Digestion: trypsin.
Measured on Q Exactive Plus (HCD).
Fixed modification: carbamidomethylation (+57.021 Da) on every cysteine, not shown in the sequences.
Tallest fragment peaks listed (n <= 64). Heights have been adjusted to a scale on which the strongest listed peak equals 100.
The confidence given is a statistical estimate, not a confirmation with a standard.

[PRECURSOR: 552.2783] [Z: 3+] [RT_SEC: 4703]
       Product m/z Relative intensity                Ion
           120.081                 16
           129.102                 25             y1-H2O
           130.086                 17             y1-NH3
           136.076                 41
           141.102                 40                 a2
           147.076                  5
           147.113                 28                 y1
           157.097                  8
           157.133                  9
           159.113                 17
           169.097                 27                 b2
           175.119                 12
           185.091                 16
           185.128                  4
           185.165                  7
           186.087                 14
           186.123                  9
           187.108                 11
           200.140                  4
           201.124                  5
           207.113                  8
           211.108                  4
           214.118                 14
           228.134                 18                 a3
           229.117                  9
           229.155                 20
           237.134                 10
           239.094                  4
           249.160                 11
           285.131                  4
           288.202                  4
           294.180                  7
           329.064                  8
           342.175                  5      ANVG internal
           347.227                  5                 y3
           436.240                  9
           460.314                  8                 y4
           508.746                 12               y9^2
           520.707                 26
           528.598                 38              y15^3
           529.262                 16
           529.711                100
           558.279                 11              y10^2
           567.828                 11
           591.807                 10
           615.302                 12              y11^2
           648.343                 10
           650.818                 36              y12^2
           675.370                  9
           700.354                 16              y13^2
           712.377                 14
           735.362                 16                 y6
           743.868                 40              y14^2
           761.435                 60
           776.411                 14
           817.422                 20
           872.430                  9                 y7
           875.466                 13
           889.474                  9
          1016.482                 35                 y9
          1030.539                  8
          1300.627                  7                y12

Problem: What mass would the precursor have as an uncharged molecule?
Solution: 1653.813 Da, which is the difference m/z − 1.00728 multiplied by 3.

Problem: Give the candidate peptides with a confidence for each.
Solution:
1. APSVANVGSHCDLSLK: secure, 99%